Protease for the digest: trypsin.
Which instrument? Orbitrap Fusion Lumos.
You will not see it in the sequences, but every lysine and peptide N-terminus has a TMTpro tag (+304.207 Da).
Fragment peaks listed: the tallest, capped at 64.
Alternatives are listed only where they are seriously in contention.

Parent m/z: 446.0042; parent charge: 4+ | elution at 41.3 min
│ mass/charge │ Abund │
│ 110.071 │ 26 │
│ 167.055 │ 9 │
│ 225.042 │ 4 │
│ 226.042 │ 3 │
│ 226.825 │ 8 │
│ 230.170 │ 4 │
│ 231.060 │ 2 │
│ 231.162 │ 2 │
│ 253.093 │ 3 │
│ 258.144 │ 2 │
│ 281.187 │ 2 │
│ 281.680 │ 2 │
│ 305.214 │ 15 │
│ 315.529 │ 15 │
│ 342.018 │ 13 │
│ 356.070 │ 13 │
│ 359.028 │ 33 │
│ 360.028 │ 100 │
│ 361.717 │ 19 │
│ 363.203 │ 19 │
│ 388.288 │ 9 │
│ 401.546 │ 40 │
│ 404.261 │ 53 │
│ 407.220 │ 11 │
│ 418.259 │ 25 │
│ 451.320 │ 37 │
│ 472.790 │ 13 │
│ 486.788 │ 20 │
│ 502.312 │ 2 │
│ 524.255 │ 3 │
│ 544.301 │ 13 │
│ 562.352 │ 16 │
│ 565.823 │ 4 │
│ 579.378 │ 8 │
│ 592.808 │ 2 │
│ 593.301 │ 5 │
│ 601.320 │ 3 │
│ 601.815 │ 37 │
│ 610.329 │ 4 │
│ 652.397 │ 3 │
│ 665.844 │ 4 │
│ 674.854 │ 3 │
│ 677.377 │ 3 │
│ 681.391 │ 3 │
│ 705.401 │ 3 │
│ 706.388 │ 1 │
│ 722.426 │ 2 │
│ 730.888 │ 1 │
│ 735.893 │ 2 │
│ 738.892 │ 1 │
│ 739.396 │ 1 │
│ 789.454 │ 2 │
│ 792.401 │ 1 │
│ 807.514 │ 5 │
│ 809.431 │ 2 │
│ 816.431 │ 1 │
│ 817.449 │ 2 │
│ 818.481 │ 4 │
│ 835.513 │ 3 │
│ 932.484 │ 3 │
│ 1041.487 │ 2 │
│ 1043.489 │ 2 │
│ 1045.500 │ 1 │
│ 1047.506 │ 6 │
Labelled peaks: y1 +K at 451.320; y2 +Q at 579.378; y4 +DD at 809.431; b1++ +R at 231.162; b3 +FN at 722.426; b3++ at 361.717; b4 +I at 835.513; b4++ at 418.259; b5++ +H at 486.788; b6++ +D at 544.301; b6+++ at 363.203; b7++ +D at 601.815; b7+++ at 401.546; b8++ +Q at 665.844; y2-NH3 at 562.352; y2-NH3++ at 281.680; y3-NH3 at 677.377; y4-NH3 at 792.401; b3-NH3 at 705.401; b4-NH3 at 818.481; b7-H2O++ at 592.808; b7-NH3++ at 593.301; a4 at 807.514; internal DD at 231.060; internal HD at 253.093; Imm-H at 110.071; cleaved tag at 305.214
Candidates: {"RFNIHDDQK": "99%"}
Modified residues: only the fixed ones
Molecular formula: C66[13C]14H127N19[15N]4O22
Theoretical neutral mass: 1779.9877 Da
Mass error: -0.0 ppm
Intensity explained: 48%
Bond coverage: 7 of 8
Stretches of unproven order: F2-N3